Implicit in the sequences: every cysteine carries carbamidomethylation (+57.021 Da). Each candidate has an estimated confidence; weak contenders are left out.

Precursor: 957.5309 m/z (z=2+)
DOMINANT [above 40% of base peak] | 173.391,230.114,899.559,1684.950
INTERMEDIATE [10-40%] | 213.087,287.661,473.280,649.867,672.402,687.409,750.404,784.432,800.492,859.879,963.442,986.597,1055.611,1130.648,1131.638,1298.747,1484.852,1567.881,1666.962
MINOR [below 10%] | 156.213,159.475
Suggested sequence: KGSTVTLLVSSGPASVTVPN (probable, 90%)
Chemical formula: C83H144N22O29 | Theoretical neutral mass: 1913.0470 Da | Error: +0.2 ppm | Backbone bonds with an ion: 9 of 19 | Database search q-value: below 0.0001 | Protein match: non-specific serine/threonine protein kinase (pknB1, A0A0D8FTE6) | Protein positions: 424-443 | Organism: Ferrimicrobium acidiphilum | Neutral mass: 1913.047 Da
Annotated peaks: {"230.114": "y2", "784.432": "y8", "473.280": "b5", "687.409": "b7", "800.492": "b8", "899.559": "b9", "986.597": "b10", "1130.648": "b12", "1298.747": "b14", "649.867": "b14²⁺", "1484.852": "b16", "1684.950": "b18", "213.087": "y2-NH3", "1055.611": "b11-H2O", "1567.881": "b17-H2O", "1666.962": "b18-H2O"}

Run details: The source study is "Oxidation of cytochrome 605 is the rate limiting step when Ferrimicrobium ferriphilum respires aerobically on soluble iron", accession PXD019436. Origin (species): Ferrimicrobium acidiphilum DSM 19497. Recorded for this sample: run type: fraction series; strain: DSM 19497; material: cells; fraction: basic reverse phase fraction 03. enzyme=trypsin. Instrument used: Orbitrap Fusion. Fragmentation used: HCD.